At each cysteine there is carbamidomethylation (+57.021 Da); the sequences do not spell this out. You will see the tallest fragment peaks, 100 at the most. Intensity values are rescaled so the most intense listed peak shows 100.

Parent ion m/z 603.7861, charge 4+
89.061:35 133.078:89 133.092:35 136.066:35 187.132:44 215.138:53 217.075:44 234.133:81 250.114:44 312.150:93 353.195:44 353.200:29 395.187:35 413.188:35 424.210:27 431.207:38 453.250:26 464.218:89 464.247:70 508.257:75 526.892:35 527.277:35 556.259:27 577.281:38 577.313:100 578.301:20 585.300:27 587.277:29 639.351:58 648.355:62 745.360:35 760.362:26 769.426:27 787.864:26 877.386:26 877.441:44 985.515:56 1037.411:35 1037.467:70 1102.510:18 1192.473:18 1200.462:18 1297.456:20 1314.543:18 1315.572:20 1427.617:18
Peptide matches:
  DTITLLEQAINYCDNAITESK [tentative]
  DTLTLLEQAINYCDNAITESK [tentative]
Leucine and isoleucine cannot be told apart here.
Precursor neutral mass: 2411.115 Da
Assignments (first sequence): b(3)-H2O (312.150) | b(4) (431.207) | y(5) (577.313) | y(6) (648.355) | y(7)-NH3 (745.360) | y(8) (877.441) | b(9) (985.515) | y(9) (1037.467) | y(11) (1314.543) | y(12) (1427.617)

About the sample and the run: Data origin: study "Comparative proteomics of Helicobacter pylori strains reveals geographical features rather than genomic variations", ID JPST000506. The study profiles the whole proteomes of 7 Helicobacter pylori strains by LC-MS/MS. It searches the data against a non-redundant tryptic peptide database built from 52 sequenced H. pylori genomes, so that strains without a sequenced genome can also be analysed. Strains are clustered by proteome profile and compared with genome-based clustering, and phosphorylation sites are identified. Enzymatic digestion was performed using trypsin.